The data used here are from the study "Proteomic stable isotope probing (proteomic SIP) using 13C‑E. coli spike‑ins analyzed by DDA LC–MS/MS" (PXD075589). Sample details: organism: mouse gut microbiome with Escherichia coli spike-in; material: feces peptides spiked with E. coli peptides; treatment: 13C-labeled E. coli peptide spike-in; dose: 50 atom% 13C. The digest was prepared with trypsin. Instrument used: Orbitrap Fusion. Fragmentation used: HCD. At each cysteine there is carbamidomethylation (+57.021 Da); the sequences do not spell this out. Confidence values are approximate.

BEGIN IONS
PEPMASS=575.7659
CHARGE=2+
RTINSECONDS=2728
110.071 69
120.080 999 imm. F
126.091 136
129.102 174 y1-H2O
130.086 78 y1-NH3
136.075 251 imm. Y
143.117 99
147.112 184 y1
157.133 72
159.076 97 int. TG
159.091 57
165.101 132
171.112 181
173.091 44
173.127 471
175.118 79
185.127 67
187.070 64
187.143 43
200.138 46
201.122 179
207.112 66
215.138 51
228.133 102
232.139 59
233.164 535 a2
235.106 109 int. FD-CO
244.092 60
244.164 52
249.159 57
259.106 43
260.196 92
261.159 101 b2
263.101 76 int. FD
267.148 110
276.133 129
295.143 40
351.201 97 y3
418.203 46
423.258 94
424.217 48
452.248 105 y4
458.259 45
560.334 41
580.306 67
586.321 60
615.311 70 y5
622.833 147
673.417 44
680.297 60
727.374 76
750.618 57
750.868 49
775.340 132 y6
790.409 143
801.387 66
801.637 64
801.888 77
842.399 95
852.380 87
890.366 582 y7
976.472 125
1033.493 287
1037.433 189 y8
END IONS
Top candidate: LFDCYTGFK - 99%
Mods: only the fixed ones | Theoretical neutral mass: 1149.5165 Da | Share of listed intensity explained: 46% | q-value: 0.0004 | Measured neutral mass: 1149.517 Da